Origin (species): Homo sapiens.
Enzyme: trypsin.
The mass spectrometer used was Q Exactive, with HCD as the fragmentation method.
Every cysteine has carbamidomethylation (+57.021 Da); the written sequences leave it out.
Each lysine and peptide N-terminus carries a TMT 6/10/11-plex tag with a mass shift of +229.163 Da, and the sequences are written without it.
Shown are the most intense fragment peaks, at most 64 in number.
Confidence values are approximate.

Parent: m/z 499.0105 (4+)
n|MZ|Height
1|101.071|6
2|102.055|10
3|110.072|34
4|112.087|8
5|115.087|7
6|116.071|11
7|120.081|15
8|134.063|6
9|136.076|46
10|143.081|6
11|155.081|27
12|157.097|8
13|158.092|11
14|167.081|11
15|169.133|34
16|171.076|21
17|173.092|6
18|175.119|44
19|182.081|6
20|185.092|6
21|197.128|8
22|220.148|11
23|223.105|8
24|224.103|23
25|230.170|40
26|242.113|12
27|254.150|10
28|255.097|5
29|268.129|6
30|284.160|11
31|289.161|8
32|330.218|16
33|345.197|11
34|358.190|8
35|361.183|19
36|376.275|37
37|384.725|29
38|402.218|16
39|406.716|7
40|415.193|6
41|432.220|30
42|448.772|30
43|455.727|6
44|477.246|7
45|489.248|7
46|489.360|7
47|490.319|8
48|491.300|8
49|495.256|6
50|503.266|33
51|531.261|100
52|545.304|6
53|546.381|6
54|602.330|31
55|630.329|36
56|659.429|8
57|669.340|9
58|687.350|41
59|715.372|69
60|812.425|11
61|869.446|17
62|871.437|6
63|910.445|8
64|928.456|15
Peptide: DGEVGPSGPVGPP(+15.99)GLAGER 90%
Modifications: oxidation on P13
Elemental formula: C82[13C]4H138N23[15N]O30
Matched intensity: 70%
Bonds covered: 15 of 18
Protein: Collagen alpha-2(V) chain (COL5A2, P05997)
Location: 647-665
Taxon: Homo sapiens
Observed mass: 1992.013 Da
Residues the ladder does not order: P6-S7, P9-V10, G17-E18
Annotation: 175.119 is y1, 361.183 is y3, 432.220 is y4, 545.304 is y5, 602.330 is y6, 715.372 is y7, 358.190 is y7(2+), 812.425 is y8, 406.716 is y8(2+), 869.446 is y9, 345.197 is b1, 402.218 is b2, 531.261 is b3, 630.329 is b4, 687.350 is b5, 871.437 is b7, 928.456 is b8, 158.092 is y1-17, 415.193 is y4-17, 669.340 is b5-18, 910.445 is b8-18, 503.266 is a3, 143.081 is internal P(+15.99)G-28, 155.081 is internal GP, 157.097 is internal VG, 167.081 is internal PS-18, 169.133 is internal PV-28, 171.076 is internal P(+15.99)G, 185.092 is internal PS, 197.128 is internal PV, 224.103 is internal GPS-18, 242.113 is internal GPS, 254.150 is internal VGP, 268.129 is internal GPP(+15.99), 284.160 is internal P(+15.99)GL, 495.256 is internal PSGPVG, 102.055 is imm E, 112.087 is imm R-17, 230.170 is tag ion